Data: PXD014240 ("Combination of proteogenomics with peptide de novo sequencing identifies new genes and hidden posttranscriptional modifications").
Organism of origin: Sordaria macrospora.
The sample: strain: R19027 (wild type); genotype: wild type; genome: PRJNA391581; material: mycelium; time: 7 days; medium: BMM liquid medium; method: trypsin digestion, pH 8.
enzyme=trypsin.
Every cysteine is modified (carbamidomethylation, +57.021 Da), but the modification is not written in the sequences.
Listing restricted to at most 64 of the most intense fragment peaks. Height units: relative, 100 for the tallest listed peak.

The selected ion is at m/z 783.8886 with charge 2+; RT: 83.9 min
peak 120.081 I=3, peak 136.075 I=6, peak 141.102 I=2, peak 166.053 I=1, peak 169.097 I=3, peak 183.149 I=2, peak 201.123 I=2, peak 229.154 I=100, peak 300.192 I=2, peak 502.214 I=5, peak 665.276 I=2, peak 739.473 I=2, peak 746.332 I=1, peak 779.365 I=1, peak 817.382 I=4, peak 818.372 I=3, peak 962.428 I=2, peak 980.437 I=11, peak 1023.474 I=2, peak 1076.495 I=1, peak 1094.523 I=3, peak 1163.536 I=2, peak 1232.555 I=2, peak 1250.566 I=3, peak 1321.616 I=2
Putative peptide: APFPTSTDYLSSAPL - probable
PTMs: none; Elemental formula: C72H107N15O24; Theoretical neutral mass: 1565.7613 Da; Error: +0.8 ppm; Backbone bonds with an ion: 4 of 14; Source protein: Scavenger mRNA decapping enzyme (SMACR_07057, A0A8S8ZF18); Species: Sordaria macrospora; Observed mass: 1565.763 Da; Peptide ends: one end was not made by the enzyme
Identified fragments:
| m/z | ion |
|---|---|
| 229.15 | y2 |
| 300.19 | y3 |
| 169.10 | b2 |
| 980.44 | b9 |
| 962.43 | b9-H2O |
| 141.10 | a2 |
| 201.12 | internal LS |
| 502.21 | internal PTSTD |
| 665.28 | internal PTSTDY |
| 120.08 | imm(F) |
| 136.08 | imm(Y) |